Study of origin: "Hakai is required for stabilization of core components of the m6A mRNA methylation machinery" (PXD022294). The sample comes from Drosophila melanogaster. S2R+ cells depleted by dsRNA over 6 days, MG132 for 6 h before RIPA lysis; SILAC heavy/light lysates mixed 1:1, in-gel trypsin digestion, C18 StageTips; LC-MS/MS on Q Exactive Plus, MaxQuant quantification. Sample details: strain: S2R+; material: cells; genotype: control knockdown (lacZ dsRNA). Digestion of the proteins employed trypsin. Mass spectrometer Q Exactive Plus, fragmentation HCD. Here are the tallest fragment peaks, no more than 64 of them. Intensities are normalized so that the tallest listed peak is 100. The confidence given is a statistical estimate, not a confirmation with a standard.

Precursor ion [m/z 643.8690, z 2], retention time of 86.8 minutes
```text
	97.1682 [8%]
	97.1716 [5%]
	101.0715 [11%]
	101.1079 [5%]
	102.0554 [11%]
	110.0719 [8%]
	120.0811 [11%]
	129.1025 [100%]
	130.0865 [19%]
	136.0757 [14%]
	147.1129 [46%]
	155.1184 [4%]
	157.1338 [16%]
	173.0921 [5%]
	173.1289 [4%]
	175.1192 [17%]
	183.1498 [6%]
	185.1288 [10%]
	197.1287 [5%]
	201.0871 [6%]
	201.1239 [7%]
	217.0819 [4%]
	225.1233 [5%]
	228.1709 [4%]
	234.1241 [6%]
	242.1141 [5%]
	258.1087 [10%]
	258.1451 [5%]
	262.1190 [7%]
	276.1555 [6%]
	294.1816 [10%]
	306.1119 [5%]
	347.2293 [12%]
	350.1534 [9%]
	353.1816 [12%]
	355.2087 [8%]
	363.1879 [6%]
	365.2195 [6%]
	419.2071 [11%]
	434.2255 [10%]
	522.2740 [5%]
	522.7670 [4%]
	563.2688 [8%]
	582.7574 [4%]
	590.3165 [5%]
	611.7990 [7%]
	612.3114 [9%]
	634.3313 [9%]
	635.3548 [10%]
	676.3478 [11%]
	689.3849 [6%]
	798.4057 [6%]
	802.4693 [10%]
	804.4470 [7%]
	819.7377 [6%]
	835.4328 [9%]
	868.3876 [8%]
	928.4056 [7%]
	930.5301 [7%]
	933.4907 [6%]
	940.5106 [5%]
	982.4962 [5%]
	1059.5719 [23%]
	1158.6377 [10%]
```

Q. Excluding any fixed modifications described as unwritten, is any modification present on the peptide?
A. No.

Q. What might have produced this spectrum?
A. {"KVEQLVQDSLK": "99%"}

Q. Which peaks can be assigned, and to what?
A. y1 +K at 147.1129 | y3 +SL at 347.2293 | y5 +QD at 590.3165 | y6 +V at 689.3849 | y7 +L at 802.4693 | y8 +Q at 930.5301 | y9 +E at 1059.5719 | y10 +V at 1158.6377 | b2 +KV at 228.1709 | b8 at 940.5106 | y1-H2O at 129.1025 | y1-NH3 at 130.0865 | a1 at 101.1079 | precursor-NH3++ at 635.3548 | imm Q at 101.0715 | imm E at 102.0554

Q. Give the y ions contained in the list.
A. y1, y3, y5, y6, y7, y8, y9 and y10.